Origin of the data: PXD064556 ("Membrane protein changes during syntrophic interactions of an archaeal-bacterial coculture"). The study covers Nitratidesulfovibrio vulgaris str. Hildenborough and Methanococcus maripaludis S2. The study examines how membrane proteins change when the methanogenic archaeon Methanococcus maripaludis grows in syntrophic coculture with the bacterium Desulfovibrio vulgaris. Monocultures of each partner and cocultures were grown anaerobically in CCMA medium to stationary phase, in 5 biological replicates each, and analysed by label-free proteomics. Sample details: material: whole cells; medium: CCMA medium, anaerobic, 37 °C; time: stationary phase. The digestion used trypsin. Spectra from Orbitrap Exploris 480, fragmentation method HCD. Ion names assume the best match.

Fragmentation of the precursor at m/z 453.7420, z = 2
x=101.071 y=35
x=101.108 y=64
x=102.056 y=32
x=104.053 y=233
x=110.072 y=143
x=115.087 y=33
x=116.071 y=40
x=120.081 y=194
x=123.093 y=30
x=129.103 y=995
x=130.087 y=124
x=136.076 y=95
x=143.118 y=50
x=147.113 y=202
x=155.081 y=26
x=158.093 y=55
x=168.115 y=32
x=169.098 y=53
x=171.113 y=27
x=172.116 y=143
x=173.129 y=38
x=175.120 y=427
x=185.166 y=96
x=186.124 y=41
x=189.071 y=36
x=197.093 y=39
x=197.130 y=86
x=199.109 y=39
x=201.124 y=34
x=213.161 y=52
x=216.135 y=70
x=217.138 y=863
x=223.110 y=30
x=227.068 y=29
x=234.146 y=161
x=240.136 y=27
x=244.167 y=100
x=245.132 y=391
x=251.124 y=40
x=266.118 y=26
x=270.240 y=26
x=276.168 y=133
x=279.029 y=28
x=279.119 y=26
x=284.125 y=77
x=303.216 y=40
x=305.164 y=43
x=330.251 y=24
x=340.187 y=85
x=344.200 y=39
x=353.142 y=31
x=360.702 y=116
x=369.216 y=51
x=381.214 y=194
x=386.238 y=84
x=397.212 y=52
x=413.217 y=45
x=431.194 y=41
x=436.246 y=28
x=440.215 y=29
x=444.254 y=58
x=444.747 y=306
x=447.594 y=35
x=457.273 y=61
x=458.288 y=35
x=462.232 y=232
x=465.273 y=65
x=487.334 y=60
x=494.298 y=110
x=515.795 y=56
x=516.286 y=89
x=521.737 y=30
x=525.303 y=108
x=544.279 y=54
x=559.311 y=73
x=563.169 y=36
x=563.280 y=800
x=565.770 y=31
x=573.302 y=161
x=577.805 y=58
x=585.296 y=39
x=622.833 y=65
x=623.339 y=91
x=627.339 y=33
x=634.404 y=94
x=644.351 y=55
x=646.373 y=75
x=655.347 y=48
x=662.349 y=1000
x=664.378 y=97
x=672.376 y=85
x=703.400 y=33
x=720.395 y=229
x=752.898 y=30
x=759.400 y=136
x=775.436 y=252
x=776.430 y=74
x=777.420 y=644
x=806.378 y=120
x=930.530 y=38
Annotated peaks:
mz,ion
102.056,imm E
104.053,imm M
158.093,y1-17
175.120,y1
217.138,a2
223.110,y4-17^2
245.132,b2
276.168,y2
344.200,b3
462.232,y4
563.280,y5
662.349,y6
775.436,y7
Potential peptides:
1. MLVTGETR | firm
Modified residues: none
Formula: C37H67N11O13S
Theoretical neutral mass: 905.4641 Da
Precursor error: +5.9 ppm
Cleavages seen: 6 of 7
Observed mass: 905.469 Da